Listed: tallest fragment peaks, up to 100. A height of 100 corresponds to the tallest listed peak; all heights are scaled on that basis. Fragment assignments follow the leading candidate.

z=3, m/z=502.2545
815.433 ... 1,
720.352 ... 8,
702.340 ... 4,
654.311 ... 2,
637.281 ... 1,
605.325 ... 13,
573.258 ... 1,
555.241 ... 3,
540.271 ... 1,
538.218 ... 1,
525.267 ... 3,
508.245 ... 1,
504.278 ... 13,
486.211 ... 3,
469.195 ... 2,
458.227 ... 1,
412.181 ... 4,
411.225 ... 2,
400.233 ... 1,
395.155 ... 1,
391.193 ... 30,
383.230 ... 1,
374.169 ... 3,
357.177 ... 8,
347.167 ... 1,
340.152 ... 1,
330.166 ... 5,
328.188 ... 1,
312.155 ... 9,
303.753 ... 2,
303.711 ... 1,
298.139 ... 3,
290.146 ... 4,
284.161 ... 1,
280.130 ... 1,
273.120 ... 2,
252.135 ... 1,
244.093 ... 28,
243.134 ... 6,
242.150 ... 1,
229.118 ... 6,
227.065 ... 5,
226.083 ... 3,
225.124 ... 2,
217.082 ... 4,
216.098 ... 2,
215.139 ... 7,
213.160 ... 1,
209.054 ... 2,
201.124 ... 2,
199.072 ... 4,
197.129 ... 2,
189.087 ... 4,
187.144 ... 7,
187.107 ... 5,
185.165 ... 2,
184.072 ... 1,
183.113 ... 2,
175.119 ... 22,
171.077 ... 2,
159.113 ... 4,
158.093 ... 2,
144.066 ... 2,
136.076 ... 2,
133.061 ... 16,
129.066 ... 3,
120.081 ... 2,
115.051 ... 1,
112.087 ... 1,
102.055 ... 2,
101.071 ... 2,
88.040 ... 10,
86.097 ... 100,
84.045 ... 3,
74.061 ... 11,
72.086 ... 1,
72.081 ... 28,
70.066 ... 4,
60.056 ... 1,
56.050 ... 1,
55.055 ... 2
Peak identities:
m/z 175.119: y1
m/z 290.146: y2
m/z 391.193: y3
m/z 504.278: y4
m/z 605.325: y5
m/z 720.352: y6
m/z 244.093: b2
m/z 357.177: b3
m/z 158.093: y1-NH3
m/z 273.120: y2-NH3
m/z 374.169: y3-NH3
m/z 702.340: y6-H2O
m/z 815.433: y7-H2O
m/z 226.083: b2-H2O
m/z 227.065: b2-NH3
m/z 340.152: b3-NH3
m/z 469.195: b4-NH3
m/z 555.241: b5-H2O
m/z 654.311: b6-H2O
m/z 88.040: a1
m/z 216.098: a2
m/z 159.113: internal SV-CO
m/z 185.165: internal VL-CO
m/z 187.107: internal SV
m/z 187.144: internal TL-CO
m/z 189.087: internal ES-CO
m/z 197.129: internal TL-H2O
m/z 199.072: internal ES-H2O
m/z 201.124: internal LD-CO
m/z 213.160: internal VL
m/z 215.139: internal TL
m/z 217.082: internal ES
m/z 225.124: internal LE-H2O
m/z 229.118: internal LD
m/z 242.150: internal QL
m/z 243.134: internal LE
m/z 312.155: internal LES-H2O
m/z 328.188: internal VLD
m/z 330.166: internal LES
m/z 458.227: internal QLES
m/z 72.081: immonium V
m/z 74.061: immonium T
m/z 84.045: immonium E-H2O
m/z 86.097: immonium L/I
m/z 101.071: immonium Q
m/z 102.055: immonium E
m/z 112.087: immonium R-NH3
Possible peptides:
- DQLESVLDTLTDR | 99%
Mods: none
Monoisotopic mass: 1503.7417 Da
Matched intensity: 84%
Cleavages seen: 8 of 12
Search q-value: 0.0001
Species: Fructobacillus tropaeoli
Observed mass: 1503.742 Da

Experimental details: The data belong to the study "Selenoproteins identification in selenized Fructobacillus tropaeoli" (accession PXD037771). Source organism: Fructobacillus tropaeoli. The sample: strain: CRL 2034; material: cell-free extract; medium: MRSf; time: 24 h growth; extract: size-exclusion chromatography selenium peak fraction, trypsin digest. The proteins had been digested by trypsin. Mass spectrometer Q Exactive HF, fragmentation HCD.